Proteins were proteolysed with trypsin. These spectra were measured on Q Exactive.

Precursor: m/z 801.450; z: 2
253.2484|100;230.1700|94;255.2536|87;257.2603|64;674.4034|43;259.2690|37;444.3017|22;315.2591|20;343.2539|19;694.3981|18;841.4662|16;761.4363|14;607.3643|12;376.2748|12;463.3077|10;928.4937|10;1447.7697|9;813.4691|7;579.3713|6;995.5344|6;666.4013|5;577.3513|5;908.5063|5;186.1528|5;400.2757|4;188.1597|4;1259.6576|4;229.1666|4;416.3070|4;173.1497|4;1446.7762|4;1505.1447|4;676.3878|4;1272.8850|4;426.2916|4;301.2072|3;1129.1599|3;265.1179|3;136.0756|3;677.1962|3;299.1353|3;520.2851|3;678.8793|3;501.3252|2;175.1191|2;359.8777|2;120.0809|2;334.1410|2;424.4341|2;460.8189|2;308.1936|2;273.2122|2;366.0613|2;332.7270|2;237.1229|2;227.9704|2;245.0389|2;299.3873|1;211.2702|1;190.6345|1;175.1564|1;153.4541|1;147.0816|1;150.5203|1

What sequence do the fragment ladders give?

Precursor m/z = 801.450, charge = 2+, neutral mass = 1600.885 Da.

y series read C-terminus first; origin at water plus a proton (19.018):
y1 376.2748: +357.2570 = K(+229.16)
y2 463.3077: +87.0329 = S
y3 577.3513: +114.0436 = N
y4 674.4034: +97.0521 = P
y5 761.4363: +87.0329 = S
y6 908.5063: +147.0700 = F
y7 995.5344: +87.0281 = S
y9 1259.6576: +264.1232 = possibly T + Y (order not shown)
From the last y ion to the intact peptide (MH+): 342.24 = L/I with the terminal +229.16

Reading the b ions from the N-terminus, with a proton (1.007) as the start:
b1 343.2539: +342.2466 = L/I with the terminal +229.16
b2 444.3017: +101.0478 = T
b3 607.3643: +163.0626 = Y
b4 694.3981: +87.0338 = S
b5 841.4662: +147.0681 = F
b6 928.4937: +87.0275 = S

Assigned peptide (+229.16)-ITYSFSPNSK(+229.16), theoretical mass 1600.887 Da. Telling L from I takes more than these masses.

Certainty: very high, 99%
Fragment ions: 376.27 y1, 463.31 y2, 577.35 y3, 674.40 y4, 761.44 y5, 908.51 y6, 995.53 y7, 1259.66 y9, 343.25 b1, 444.30 b2, 607.36 b3, 694.40 b4, 841.47 b5, 928.49 b6, 426.29 b2-H2O, 676.39 b4-H2O, 315.26 a1, 416.31 a2, 579.37 a3, 666.40 a4, 813.47 a5, 299.14 internal SPN, 120.08 F immonium, 136.08 Y immonium, 230.17 tag ion